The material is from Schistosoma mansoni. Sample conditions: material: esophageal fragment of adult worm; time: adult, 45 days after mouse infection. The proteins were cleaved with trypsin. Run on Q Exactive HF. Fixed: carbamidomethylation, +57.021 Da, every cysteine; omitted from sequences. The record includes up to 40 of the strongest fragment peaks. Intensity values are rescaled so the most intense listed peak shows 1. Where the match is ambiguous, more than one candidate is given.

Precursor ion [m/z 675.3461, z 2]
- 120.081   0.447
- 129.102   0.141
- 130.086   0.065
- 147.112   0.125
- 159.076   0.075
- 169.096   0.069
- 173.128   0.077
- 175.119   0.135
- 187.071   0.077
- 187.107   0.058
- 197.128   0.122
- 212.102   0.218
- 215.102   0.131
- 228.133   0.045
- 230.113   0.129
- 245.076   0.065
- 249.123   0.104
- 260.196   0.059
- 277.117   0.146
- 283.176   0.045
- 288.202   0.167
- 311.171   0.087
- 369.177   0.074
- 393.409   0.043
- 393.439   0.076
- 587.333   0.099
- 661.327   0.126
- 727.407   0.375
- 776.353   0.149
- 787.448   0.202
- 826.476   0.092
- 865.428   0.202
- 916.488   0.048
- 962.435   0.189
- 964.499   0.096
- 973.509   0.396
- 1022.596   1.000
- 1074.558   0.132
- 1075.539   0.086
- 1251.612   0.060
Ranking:
- GAFTGEISPAMIR - very strong
PTMs: none; Chemical formula: C59H96N16O18S; Calculated monoisotopic mass: 1348.6809 Da; Error: -2.4 ppm; Matched intensity: 27%; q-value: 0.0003; Organism: Schistosoma mansoni; Measured neutral mass: 1348.678 Da; Residues the ladder does not order: G1-F3, I7-S8, P9-M11
Assignments: 120.08 (Imm-F) | 175.12 (y1) | 288.20 (y2) | 587.33 (y5) | 787.45 (y7) | 916.49 (y8) | 973.51 (y9) | 1074.56 (y10)
Probable co-eluting peptide: GATVPVVPINDLR (2+), giving 230.11 (b3) | 727.41 (y6) | 826.48 (y7) | 1022.60 (y9)